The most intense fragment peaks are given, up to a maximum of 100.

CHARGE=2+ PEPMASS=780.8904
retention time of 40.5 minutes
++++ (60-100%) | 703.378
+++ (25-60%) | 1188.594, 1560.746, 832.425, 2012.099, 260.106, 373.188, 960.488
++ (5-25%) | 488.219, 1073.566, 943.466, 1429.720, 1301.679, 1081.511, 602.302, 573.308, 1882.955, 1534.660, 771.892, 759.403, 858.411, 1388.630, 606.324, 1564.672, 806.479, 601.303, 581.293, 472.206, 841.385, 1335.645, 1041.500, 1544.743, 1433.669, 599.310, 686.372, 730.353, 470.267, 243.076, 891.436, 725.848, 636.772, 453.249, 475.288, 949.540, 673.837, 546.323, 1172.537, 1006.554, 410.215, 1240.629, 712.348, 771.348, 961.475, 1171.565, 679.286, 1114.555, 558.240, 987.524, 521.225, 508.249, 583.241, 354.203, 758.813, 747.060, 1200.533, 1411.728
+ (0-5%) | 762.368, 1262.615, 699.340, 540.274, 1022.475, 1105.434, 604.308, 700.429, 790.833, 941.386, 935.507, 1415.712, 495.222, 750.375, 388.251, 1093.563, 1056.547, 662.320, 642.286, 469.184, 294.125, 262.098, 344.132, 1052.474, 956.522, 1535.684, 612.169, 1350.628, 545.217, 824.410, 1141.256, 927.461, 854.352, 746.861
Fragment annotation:
475.29	y_4
606.32	y_5
703.38	y_6
832.43	y_7
960.49	y_8
1073.57	y_9
1188.59	y_10
1301.68	y_11
1429.72	y_12
260.11	b_2
373.19	b_3
488.22	b_4
601.30	b_5
858.41	b_7
1200.53	b_10
943.47	y_8-NH3
1056.55	y_9-NH3
1171.57	y_10-NH3
1411.73	y_12-H2O
243.08	b_2-NH3
841.39	b_7-NH3
573.31	a_5
1172.54	a_10
771.89	parent-H2O²⁺
Possible sequences: {"MQIDLQEPMNITK": "99%"}
Mods: none
Elemental formula: C66H113N17O22S2
Theoretical neutral mass: 1559.7688 Da
Precursor mass error: -1.6 ppm
Matched intensity: 47%
Bond coverage: 10 of 12
Protein match: Peptidase family M1 (SAMN05444388_110118, A0A1M5SSI0)
Measured neutral mass: 1559.766 Da

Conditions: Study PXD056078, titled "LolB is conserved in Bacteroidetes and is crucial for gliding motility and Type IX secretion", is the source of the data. Taxonomy: Flavobacterium johnsoniae. The protease used was trypsin. Instrument used: timsTOF Pro.